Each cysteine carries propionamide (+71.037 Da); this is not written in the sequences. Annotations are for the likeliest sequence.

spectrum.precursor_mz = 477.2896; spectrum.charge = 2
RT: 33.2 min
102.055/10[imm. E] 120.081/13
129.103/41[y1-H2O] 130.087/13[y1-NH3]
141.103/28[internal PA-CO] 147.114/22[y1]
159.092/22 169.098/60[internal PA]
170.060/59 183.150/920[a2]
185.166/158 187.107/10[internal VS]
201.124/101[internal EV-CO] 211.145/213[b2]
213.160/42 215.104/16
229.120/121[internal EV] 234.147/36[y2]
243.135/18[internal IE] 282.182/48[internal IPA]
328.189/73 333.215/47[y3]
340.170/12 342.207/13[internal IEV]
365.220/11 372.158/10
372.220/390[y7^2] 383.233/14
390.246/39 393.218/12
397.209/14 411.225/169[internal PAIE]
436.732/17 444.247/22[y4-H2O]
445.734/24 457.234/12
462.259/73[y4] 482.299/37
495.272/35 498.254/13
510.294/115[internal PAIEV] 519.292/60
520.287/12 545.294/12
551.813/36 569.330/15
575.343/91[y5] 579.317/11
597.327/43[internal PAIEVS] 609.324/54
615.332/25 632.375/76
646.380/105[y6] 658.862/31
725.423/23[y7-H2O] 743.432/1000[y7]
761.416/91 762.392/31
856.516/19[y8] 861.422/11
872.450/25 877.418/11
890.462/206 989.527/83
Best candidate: PIPAIEVSK (99%)
Mass error: +5.6 ppm; Bonds covered: 8 of 8; Protein: Ketoisovalerate oxidoreductase (GFC01_08270, A0A6N7IQB5); Residues: 115-123; Measured neutral mass: 952.565 Da; Peptide ends: one end was not made by the enzyme; Residues the ladder does not order: none

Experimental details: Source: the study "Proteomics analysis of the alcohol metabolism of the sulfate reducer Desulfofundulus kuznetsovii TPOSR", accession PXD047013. The analysed material came from Desulfofundulus sp. TPOSR. The sample: strain: TPOSR (DSM 110707); genome: GCF_011393055.1; material: cells; treatment: lactate (20 mM) as electron donor; time: mid-exponential phase. The digestion used trypsin. Precursors were fragmented using HCD; instrument: Orbitrap Exploris 480.